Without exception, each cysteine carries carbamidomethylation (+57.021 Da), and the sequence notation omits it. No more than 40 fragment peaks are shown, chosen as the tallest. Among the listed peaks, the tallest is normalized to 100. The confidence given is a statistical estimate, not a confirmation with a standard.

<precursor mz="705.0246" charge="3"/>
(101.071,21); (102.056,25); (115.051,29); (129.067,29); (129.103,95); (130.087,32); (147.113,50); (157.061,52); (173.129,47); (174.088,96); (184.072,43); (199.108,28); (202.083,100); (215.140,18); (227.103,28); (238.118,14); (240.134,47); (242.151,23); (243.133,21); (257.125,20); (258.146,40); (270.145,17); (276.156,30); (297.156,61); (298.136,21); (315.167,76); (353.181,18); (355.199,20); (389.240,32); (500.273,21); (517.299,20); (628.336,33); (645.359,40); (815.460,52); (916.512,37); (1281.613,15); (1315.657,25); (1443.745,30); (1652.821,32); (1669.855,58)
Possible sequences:
* NSIEPEKNNGNTGIQQLEK (0.99)
Modified residues: none | Molecular formula: C87H145N27O34 | Monoisotopic mass: 2112.0447 Da | Error: +3.4 ppm | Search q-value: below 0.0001 | Precursor neutral mass: 2112.052 Da | Order taken from the database: N1-S2, P5-E6, N8-N11, G13-I14
Peak annotations: [(147.11, "y1"), (276.16, "y2"), (389.24, "y3"), (517.30, "y4"), (645.36, "y5"), (815.46, "y7"), (916.51, "y8"), (1315.66, "y12"), (1443.75, "y13"), (1669.86, "y15"), (202.08, "b2"), (315.17, "b3"), (129.10, "y1-H2O"), (130.09, "y1-NH3"), (258.15, "y2-H2O"), (500.27, "y4-NH3"), (628.34, "y5-NH3"), (1652.82, "y15-NH3"), (184.07, "b2-H2O"), (297.16, "b3-H2O"), (174.09, "a2"), (199.11, "internal-EP-CO"), (215.14, "internal-IE-CO"), (227.10, "internal-EP"), (242.15, "internal-IQ"), (243.13, "internal-IE"), (257.13, "internal-QQ"), (355.20, "internal-PEK"), (101.07, "imm Q"), (102.06, "imm E")]

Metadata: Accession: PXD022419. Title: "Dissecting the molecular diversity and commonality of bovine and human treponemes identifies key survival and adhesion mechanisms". Recorded for this sample: material: cell pellet. Protein cleavage by trypsin. The peptides were measured on Q Exactive.